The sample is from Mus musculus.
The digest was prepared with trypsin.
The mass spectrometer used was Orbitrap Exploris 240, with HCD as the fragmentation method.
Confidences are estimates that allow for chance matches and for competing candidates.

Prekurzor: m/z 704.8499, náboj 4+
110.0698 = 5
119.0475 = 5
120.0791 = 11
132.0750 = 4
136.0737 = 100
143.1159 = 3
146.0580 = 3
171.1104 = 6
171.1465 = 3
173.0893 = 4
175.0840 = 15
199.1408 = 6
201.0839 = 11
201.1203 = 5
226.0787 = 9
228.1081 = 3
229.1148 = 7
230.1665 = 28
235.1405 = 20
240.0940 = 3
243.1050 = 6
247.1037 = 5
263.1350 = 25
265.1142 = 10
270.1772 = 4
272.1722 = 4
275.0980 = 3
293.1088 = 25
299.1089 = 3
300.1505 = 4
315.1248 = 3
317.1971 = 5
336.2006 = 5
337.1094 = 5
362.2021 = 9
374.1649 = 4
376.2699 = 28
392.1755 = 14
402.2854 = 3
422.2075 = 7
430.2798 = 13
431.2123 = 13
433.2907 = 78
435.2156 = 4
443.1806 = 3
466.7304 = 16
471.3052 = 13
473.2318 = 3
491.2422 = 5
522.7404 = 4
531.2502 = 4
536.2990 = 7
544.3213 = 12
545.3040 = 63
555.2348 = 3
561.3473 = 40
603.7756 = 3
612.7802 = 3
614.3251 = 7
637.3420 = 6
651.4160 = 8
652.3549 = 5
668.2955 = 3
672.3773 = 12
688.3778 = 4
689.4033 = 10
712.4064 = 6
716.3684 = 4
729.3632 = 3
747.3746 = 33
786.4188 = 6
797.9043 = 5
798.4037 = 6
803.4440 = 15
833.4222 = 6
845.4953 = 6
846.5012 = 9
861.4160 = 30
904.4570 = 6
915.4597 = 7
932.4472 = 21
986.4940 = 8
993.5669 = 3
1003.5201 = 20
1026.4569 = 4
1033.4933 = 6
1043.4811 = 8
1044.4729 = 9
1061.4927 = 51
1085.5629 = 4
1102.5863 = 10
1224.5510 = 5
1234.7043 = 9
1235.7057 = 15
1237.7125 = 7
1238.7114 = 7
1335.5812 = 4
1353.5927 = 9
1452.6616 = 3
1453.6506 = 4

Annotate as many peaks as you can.
376.27 y1 +K(tmt); 433.29 y2 +G; 561.35 y3 +Q; 689.40 y4 +Q; 803.44 y5 +N; 1003.52 y7 +AE; 1102.59 y8 +V; 317.20 b1 +(tmt)-S; 430.28 b2 +L; 545.30 b3 +D; 747.37 b4 +W(ox); 861.42 b5 +N; 932.45 b6 +A; 1061.49 b7 +E; 1224.55 b8 +Y; 1353.59 b9 +E; 1452.66 b10 +V; 544.32 y3-NH3; 672.38 y4-NH3; 786.42 y5-NH3; 915.46 y6-NH3; 986.49 y7-NH3; 1085.56 y8-NH3; 729.36 b4-H2O; 1043.48 b7-H2O; 1044.47 b7-NH3; 1335.58 b9-H2O; 402.29 a2; 833.42 a5; 904.46 a6; 1033.49 a7; 143.12 int(VA-CO); 171.11 int(VA); 171.15 int(VV-CO); 173.09 int(AE-CO); 199.14 int(VV); 201.08 int(AE); 201.12 int(LD-CO); 229.11 int(LD); 235.14 int(VY-CO); 243.11 int(NQ); 263.14 int(VY); 265.11 int(EY-CO); 270.18 int(VVA); 275.10 int(EY-H2O); 293.11 int(EY); 300.15 int(VAE); 315.12 int(NAE); 362.20 int(VYV); 374.16 int(YEV-H2O); 392.18 int(YEV); 443.18 int(AENQ); 491.24 int(EVYV); 555.23 int(YEVY); 136.07 immonium Y; 230.17 cleaved tag

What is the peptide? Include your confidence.
- (tmt)-SLDW(ox)NAEYEVYVVAENQQGK(tmt) (confidence 90%)

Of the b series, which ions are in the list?
b1, b2, b3, b4, b5, b6, b7, b8, b9 and b10.

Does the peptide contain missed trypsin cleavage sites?
Zero missed sites.